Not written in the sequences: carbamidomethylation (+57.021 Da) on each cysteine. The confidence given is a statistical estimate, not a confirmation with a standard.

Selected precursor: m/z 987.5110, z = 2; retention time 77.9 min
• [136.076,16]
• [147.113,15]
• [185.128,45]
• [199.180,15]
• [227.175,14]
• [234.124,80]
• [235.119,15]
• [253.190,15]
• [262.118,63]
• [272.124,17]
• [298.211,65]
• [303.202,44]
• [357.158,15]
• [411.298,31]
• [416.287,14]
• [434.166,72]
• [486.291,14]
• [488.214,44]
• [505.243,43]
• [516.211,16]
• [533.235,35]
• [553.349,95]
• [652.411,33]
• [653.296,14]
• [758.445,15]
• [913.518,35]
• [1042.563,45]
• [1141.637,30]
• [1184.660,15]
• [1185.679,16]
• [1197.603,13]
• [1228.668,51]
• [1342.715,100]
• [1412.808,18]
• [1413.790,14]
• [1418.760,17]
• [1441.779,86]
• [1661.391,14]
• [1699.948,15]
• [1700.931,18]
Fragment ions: 147.11 = y1, 234.12 = a2, 262.12 = b2, 272.12 = internal-DGV, 303.20 = y3, 416.29 = y4, 434.17 = b4, 505.24 = a5, 516.21 = b5-NH3, 533.24 = b5, 553.35 = y5, 652.41 = y6, 913.52 = y8, 1042.56 = y9, 1141.64 = y10, 1228.67 = y11, 1342.72 = y12, 1441.78 = y13
Best hit: NFDGVVNSVENFVHLGVK
Posterior probability: 99%
Mods: none | Monoisotopic mass: 1973.0007 Da | Precursor mass error: +3.4 ppm | Matched intensity: 66% | Bonds covered: 13 of 17 | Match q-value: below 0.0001 | From protein: RH49330p (Sccpdh2, Q9VG81) | Position in protein: 159-176

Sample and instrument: The biological source of the sample is Drosophila melanogaster. The sample: material: flight muscle. Proteins were cut into peptides with trypsin. Spectra were acquired by HCD fragmentation; the instrument was Q Exactive HF.